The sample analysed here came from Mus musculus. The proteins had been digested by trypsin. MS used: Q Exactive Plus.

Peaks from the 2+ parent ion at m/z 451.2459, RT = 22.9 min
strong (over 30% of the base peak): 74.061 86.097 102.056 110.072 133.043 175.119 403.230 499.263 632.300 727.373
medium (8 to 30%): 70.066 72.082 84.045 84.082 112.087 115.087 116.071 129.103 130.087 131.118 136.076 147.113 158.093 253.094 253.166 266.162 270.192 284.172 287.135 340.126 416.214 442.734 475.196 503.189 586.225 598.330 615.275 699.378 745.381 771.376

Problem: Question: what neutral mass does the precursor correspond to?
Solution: Neutral mass = 2 × (m/z − 1.00728) = 900.477 Da.

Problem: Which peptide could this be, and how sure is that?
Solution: LRNDVER
Est. probability: 98%
Not ruled out: none

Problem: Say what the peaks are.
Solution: 72.082 = imm V, 84.045 = imm E-H2O, 86.097 = imm L/I, 102.056 = imm E, 112.087 = imm R-NH3, 158.093 = y1-NH3, 175.119 = y1, 253.166 = b2-NH3, 270.192 = b2, 287.135 = y2-NH3, 403.230 = y3, 442.734 = parent-NH3²⁺, 499.263 = b4, 598.330 = b5, 615.275 = y5-NH3, 632.300 = y5, 699.378 = a6, 727.373 = b6, 771.376 = y6-NH3

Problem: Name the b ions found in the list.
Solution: b2, b4, b5 and b6.

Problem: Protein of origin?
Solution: Unconventional myosin-Va (Myo5a, Q99104), residues 964 to 970.